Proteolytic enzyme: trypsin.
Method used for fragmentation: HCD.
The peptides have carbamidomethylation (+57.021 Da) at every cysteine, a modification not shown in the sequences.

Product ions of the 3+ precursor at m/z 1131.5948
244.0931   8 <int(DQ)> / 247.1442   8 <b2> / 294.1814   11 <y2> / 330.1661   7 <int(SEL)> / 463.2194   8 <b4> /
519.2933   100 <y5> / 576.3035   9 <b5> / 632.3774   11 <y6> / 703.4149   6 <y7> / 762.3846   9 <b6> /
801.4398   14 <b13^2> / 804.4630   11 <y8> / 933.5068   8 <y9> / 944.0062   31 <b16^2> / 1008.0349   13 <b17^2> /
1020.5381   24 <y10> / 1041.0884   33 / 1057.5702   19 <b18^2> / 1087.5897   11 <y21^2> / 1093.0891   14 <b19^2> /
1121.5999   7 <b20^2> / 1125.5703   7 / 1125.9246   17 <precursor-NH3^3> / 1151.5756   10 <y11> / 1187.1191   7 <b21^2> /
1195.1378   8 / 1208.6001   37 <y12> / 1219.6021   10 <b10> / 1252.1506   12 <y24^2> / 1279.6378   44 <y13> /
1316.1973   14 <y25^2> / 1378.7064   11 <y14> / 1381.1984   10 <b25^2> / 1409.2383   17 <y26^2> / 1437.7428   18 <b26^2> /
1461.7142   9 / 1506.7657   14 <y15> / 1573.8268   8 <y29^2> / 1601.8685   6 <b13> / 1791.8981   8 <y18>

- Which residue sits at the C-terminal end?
  Lysine (K).

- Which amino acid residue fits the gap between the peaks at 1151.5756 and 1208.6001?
  That is a gap of 57.0245, so it matches glycine (G) (residue mass 57.0215).

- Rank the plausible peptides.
  FVSELWKDVDRIIGLDQVAGMSETALPGAFK
Confidence in the match: secure
Other possibilities: n/a